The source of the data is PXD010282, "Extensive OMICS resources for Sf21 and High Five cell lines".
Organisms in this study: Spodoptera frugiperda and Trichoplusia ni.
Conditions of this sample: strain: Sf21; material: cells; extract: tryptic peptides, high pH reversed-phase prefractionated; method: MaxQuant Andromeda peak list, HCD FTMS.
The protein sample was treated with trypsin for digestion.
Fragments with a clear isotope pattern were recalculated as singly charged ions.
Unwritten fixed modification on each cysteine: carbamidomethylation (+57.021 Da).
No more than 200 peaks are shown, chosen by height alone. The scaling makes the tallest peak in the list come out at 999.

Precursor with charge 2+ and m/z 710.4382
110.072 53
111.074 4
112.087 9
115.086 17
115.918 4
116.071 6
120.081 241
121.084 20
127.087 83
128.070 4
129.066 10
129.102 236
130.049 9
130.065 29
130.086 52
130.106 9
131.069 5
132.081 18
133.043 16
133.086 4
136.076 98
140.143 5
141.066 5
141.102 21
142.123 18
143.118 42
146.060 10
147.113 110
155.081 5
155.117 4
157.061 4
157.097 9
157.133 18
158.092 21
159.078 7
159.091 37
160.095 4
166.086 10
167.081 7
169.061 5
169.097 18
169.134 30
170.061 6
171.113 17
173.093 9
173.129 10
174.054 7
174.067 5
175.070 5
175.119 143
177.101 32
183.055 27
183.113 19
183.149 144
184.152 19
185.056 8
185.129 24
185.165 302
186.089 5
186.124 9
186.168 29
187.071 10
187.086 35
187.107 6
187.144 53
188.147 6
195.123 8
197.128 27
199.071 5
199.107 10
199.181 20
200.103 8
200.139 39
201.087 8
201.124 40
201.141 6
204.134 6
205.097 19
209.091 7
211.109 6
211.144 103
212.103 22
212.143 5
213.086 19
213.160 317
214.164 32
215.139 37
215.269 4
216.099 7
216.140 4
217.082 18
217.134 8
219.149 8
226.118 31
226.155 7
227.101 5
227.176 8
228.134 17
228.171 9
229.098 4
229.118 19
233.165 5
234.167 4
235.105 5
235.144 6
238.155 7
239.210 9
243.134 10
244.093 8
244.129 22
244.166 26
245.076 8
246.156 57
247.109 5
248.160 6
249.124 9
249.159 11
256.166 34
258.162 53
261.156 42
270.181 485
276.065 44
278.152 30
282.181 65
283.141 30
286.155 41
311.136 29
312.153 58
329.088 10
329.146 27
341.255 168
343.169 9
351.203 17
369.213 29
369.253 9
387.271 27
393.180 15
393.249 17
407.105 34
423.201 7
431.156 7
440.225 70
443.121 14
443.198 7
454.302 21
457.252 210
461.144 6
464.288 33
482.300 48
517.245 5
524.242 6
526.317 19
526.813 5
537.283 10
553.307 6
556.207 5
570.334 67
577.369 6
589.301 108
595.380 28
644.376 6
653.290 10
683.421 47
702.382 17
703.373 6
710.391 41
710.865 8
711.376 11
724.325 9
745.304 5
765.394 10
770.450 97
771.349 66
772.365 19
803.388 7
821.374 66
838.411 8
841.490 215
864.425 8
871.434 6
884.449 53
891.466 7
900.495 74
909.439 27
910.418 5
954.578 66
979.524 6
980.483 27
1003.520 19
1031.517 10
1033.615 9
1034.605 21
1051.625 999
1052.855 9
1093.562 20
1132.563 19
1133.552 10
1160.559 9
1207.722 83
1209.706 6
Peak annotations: {"175.119": "y1 +R", "246.156": "y2 +A", "457.252": "y4 +PN", "570.334": "y5 +I", "683.421": "y6 +L", "770.450": "y7 +S", "841.490": "y8 +A", "954.578": "y9 +L", "1051.625": "y10 +P", "526.317": "y10^2+", "1207.722": "y12 +GV", "213.160": "b2 +LV", "270.181": "b3 +G", "369.253": "b4 +V", "158.092": "y1-17", "343.169": "y3-17", "440.225": "y4-17", "553.307": "y5-17", "1033.615": "y10-18", "1034.605": "y10-17", "185.165": "a2", "341.255": "a4", "129.102": "internal-VG-28", "141.066": "internal-AS-18", "157.097": "internal-VG", "157.133": "internal-LA-28", "159.078": "internal-AS", "169.134": "internal-VP-28", "173.129": "internal-SL-28", "183.113": "internal-SL-18", "183.149": "internal-PL-28", "185.129": "internal-LA", "186.089": "internal-NA", "197.128": "internal-VP", "199.181": "internal-LI-28", "201.124": "internal-SL", "211.144": "internal-PL", "212.103": "internal-PN", "227.176": "internal-LI", "256.166": "internal-VGV", "282.181": "internal-PLA", "283.141": "internal-PNA", "369.213": "internal-PLAS", "482.300": "internal-PLASL", "595.380": "internal-PLASLI", "112.087": "immonium R-17", "184.152": "internal-PL-28 isotope", "186.168": "a2 isotope", "214.164": "b2 isotope"}
Leading candidate: LVGVPLASLIPNAR
Certainty: almost certain, 99%
Calculated monoisotopic mass: 1418.8609 Da
Share of listed intensity explained: 60%
Cleavages seen: 11 of 13
Order not shown by the fragments: L1-V2, P11-N12